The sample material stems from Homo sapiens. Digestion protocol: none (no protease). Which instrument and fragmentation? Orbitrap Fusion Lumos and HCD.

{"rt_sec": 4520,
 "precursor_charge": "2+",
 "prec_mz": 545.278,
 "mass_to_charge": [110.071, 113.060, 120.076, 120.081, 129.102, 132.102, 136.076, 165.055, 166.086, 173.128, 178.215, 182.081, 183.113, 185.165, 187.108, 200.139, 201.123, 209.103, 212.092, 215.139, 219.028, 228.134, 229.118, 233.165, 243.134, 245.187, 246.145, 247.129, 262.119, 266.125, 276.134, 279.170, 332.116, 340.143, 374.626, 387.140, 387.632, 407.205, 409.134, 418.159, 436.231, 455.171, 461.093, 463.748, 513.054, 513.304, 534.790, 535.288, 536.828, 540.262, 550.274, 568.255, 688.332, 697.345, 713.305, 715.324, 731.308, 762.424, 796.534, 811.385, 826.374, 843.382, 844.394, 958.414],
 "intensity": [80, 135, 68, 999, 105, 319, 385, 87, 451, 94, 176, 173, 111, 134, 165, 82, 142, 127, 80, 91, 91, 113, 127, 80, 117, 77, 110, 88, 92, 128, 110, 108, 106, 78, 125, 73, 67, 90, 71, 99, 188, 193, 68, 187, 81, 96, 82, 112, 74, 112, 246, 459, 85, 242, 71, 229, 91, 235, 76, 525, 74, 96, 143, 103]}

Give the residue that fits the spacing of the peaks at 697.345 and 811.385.
The gap equals 114.040 and corresponds to asparagine (N), which has a residue mass of 114.043.

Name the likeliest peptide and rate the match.
HQAVNFNIF, probability 0.99

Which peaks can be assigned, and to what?
166.086 -> y1, 279.170 -> y2, 266.125 -> b2, 436.231 -> b4, 550.274 -> b5, 697.345 -> b6, 811.385 -> b7, 110.071 -> immonium H, 120.081 -> immonium F
Probable second peptide in the scan: AHMDIFQNL, 2+, precursor 544.76. Ions: 132.102 -> y1, 209.103 -> b2, 246.145 -> y2, 340.143 -> b3, 455.171 -> b4, 568.255 -> b5, 715.324 -> b6, 843.382 -> b7